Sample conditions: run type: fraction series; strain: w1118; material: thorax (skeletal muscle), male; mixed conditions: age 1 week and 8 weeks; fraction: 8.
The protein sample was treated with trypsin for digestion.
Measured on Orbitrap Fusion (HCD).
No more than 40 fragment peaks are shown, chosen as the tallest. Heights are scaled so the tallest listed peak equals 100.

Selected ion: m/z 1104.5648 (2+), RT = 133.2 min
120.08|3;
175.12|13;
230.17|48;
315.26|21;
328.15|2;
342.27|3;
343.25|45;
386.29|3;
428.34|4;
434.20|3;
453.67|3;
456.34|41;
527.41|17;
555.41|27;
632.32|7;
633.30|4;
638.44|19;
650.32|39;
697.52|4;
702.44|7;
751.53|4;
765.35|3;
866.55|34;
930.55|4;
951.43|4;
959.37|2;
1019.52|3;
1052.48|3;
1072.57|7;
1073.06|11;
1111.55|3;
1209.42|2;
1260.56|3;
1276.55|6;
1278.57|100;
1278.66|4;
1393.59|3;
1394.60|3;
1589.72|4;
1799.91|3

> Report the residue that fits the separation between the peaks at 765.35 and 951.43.
Gap: 186.08 | Match: tryptophan (W) | Residue mass: 186.08

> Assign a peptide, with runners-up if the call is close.
[TMT6plex]-LLVM[Oxidation]IDPETWDQAFER (prob. 0.99)

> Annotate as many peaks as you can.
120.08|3 [imm. F];
175.12|13 [y1];
230.17|48 [whole tag];
315.26|21 [a1];
328.15|2 [internal PET];
342.27|3 [?];
343.25|45 [b1];
386.29|3 [?];
428.34|4 [a2];
434.20|3 [y3-NH3];
453.67|3 [?];
456.34|41 [b2];
527.41|17 [a3];
555.41|27 [b3];
632.32|7 [y5-H2O];
633.30|4 [y5-NH3];
638.44|19 [b4-CH4SO];
650.32|39 [y5];
697.52|4 [?];
702.44|7 [b4];
751.53|4 [b5-CH4SO];
765.35|3 [y6];
866.55|34 [b6-CH4SO];
930.55|4 [b6];
951.43|4 [y7];
959.37|2 [?];
1019.52|3 [?];
1052.48|3 [y8];
1072.57|7 [parent-CH4SO^2];
1073.06|11 [parent-CH4SO^2 M+1];
1111.55|3 [?];
1209.42|2 [?];
1260.56|3 [y10-H2O];
1276.55|6 [?];
1278.57|100 [y10];
1278.66|4 [?];
1393.59|3 [y11];
1394.60|3 [y11 M+1];
1589.72|4 [y13-CH4SO];
1799.91|3 [?]

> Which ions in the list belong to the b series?
b1, b2, b3, b4 and b6.